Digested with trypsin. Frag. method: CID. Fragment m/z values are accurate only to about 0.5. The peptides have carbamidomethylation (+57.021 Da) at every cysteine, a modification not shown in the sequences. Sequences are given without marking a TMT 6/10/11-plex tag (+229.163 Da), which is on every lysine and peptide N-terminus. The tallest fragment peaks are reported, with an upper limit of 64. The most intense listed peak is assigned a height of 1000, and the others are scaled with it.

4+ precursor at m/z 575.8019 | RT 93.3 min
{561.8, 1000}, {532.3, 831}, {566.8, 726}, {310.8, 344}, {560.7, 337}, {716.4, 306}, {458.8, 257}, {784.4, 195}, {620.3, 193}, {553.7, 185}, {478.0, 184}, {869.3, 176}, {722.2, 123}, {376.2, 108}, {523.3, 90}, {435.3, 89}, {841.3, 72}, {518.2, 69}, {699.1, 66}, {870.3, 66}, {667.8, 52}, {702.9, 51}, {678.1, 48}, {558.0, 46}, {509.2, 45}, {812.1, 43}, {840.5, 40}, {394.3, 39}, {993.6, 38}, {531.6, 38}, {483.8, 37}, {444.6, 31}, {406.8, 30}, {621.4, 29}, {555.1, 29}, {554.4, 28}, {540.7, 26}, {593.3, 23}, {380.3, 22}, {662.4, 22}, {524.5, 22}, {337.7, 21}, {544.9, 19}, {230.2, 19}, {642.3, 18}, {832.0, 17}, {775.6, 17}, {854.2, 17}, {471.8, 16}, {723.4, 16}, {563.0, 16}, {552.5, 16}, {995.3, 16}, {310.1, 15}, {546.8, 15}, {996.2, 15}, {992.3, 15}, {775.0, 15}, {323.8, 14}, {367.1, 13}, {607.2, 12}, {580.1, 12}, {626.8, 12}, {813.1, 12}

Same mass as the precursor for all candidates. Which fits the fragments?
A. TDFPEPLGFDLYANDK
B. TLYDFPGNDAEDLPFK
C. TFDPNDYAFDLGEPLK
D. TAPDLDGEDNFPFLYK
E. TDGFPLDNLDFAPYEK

B, sequence TLYDFPGNDAEDLPFK.

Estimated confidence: near certain
Fragment annotation:
- y3^2, 310.8
- y1, 376.2
- b5^2, 435.3
- y2, 523.3
- y2 isotope, 524.5
- y3, 620.3
- y3 isotope, 621.4
- b10^2, 662.4
- y10^2, 667.8
- y11^2, 716.4
- b4, 722.2
- b4 isotope, 723.4
- b12^2, 784.4
- b5, 869.3
- b5 isotope, 870.3